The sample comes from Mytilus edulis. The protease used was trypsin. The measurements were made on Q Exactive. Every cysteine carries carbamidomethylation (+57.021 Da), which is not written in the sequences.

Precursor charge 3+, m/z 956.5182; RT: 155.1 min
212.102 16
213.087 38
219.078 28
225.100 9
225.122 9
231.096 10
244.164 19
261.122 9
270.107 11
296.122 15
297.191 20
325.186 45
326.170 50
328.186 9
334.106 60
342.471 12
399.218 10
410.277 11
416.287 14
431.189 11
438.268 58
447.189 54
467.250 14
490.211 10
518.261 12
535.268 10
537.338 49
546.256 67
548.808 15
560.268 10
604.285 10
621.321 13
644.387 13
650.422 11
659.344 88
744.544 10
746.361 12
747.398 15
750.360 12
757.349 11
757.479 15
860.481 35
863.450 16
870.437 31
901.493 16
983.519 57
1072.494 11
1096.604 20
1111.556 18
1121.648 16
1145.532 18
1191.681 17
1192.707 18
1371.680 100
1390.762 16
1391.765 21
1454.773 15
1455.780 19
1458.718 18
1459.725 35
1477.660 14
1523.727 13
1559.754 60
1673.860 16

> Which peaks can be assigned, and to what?
  1371.680 y11
  659.344 b6
  546.256 b5
  1559.754 y13
  334.106 b3
  438.268 int. PGGIL
  983.519 b10
  447.189 b4
  537.338 int. PGGILV
  325.186 int. IPGG
  870.437 b9
  219.078 b2
  1096.604 b11
  244.164 y2
  1458.718 y12
  1111.556 y9
  212.102 int. PGG
  863.450 y7
  621.321 y5
  750.360 y6
  518.261 a5
  270.107 b3-CH4SO
  261.122 int. PY
  328.186 y3-NH3

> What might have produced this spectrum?
M[+15.9949]ADLVIPGGILVITSPYTFLEEFTPK - 90%

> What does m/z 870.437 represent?
m/z 870.437, ion b9, the first 9 residues (MADLVIPGG), charge 1+.

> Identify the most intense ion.
The identity of the m/z 1371.680 peak is y11: the last 11 residues (PYTFLEEFTPK), charge 1+.